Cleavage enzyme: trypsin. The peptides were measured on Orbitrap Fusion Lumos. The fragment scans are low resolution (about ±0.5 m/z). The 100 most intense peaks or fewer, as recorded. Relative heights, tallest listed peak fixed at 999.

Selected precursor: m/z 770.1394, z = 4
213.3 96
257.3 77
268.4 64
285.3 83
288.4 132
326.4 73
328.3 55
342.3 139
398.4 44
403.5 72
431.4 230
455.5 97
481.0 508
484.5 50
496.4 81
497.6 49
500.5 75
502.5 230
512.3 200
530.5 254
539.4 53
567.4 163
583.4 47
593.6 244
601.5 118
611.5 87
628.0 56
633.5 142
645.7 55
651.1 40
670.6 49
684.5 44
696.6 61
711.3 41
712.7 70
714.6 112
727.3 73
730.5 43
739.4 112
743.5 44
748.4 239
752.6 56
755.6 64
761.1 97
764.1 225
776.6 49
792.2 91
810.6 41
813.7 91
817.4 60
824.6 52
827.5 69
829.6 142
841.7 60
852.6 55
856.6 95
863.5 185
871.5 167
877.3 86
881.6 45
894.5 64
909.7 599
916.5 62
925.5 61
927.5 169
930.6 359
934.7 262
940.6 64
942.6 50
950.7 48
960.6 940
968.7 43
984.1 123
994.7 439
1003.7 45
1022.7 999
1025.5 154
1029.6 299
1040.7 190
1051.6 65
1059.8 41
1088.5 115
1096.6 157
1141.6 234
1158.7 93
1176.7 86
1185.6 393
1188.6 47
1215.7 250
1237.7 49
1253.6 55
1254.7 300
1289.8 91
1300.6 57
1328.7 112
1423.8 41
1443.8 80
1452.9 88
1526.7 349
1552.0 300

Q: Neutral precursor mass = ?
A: The m/z less the proton mass (1.00728), all multiplied by 4, is 3076.528 Da.

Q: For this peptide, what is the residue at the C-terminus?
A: Arginine, R.

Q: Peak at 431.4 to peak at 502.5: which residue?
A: The gap is 71.1, which matches alanine (A), residue mass 71.0.

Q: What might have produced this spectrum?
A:
1) VVRPTGELGIPGLYVPEDPGAPDDMAAQGR | confident, 99%

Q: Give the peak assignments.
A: y4 (431.4); y5 +A (502.5); y6 +M (633.5); y7 +D (748.4); y8 +D (863.5); y9 +P (960.6); y9^2+ (481.0); y11 +GA (1088.5); y12 +P (1185.6); y12^2+ (593.6); y13 +D (1300.6); y15 +PE (1526.7); y15^2+ (764.1); y16^2+ +V (813.7); b7 (739.4); b8 +L (852.6); b9 +G (909.7); b9^2+ (455.5); b10 +I (1022.7); b12 +PG (1176.7); b13 +L (1289.8); b13^2+ (645.7); b15 +YV (1552.0); b15^2+ (776.6); b21^2+ (1059.8); b28^2+ (1423.8); y3-H2O (342.3); y7-H2O (730.5); b12-H2O (1158.7); a10 (994.7)

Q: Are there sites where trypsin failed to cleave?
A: No missed cleavages.

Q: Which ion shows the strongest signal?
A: The peak at m/z 1022.7 is the ion b10, which here means the first 10 residues (VVRPTGELGI), charge 1+.

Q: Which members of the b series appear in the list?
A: b7, b8, b9, b10, b12, b13, b15, b21 and b28.

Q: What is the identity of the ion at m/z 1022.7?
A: The peak at m/z 1022.7 is the ion b10, which here means the first 10 residues (VVRPTGELGI), charge 1+.